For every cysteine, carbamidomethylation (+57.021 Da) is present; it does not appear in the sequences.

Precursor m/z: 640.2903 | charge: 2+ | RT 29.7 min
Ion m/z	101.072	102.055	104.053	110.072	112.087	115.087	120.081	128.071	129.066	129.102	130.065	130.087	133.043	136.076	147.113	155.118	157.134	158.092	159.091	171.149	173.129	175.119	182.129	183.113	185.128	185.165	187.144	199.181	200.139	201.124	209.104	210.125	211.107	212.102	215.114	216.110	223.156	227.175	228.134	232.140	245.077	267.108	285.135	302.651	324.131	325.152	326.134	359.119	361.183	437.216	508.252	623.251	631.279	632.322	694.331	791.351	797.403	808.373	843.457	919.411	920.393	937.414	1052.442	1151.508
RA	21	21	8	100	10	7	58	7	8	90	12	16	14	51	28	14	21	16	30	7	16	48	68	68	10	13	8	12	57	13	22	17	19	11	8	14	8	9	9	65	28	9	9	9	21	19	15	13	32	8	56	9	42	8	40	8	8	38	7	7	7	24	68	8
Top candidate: QVDENWFEGR
ID confidence: very high, 99%
PTMs: none
Formula: C56H78N16O19
Precursor error: +2.4 ppm
Explained intensity: 51%
Bond coverage: 9 of 9
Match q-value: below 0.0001
Protein's organism: Echinococcus multilocularis
Order not fixed by the main ion series: none
Fragment annotation:
* 175.12 = y1
* 232.14 = y2
* 361.18 = y3
* 508.25 = y4
* 694.33 = y5
* 808.37 = y6
* 937.41 = y7
* 1052.44 = y8
* 1151.51 = y9
* 228.13 = b2
* 158.09 = y1-NH3
* 215.11 = y2-NH3
* 791.35 = y6-NH3
* 920.39 = y7-NH3
* 210.13 = b2-H2O
* 211.11 = b2-NH3
* 325.15 = b3-H2O
* 326.13 = b3-NH3
* 101.07 = a1
* 200.14 = a2
* 631.28 = precursor-H2O^2
* 245.08 = internal DE
* 359.12 = internal DEN
* 102.06 = imm E
* 112.09 = imm R-NH3
* 120.08 = imm F
* 159.09 = imm W

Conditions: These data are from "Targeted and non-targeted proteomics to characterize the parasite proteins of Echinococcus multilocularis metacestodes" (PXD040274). Biological source: Echinococcus multilocularis. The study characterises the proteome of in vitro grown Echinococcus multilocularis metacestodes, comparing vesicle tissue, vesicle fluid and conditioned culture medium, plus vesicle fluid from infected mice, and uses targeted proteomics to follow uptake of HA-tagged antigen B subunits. Recorded for this sample: material: metacestode vesicle tissue; method: nanoLC C18, Q Exactive, data-dependent label-free. Protease for the digest: trypsin. Fragmentation was done with HCD.